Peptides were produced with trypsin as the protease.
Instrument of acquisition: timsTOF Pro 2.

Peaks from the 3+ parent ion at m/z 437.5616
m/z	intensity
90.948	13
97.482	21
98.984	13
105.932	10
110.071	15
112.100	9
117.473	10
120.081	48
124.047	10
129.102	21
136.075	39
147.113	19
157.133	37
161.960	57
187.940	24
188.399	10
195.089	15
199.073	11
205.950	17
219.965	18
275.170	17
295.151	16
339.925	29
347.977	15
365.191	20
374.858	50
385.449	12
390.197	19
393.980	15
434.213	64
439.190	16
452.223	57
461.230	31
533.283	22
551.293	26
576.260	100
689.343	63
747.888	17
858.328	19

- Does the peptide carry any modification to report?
  Reportable modification: yes; deamidation on N11.

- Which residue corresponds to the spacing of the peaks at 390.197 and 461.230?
  Gap 71.033: alanine (A), residue mass 71.037.

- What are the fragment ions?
    110.071 H immonium
  129.102 y(1)-H2O
  147.113 y(1)
  195.089 b(2)
  275.170 y(3)
  365.191 b(4)
  390.197 y(4)
  434.213 b(5)-H2O
  452.223 b(5)
  461.230 y(5)
  533.283 b(6)-H2O
  551.293 b(6)
  576.260 y(6)
  689.343 y(7)

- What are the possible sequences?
  1) HGAVSVALDAN[Deamidated]GAK (near certain)

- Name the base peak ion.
  That's y(6) at m/z 576.260, in other words the last 6 residues (DANGAK), charge 1+.

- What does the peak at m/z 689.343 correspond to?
  Assignment for m/z 689.343: y(7), i.e. the last 7 residues (LDANGAK), charge 1+.

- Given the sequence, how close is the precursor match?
  m/z calculated: 437.5615. Resulting error: +0.3 ppm.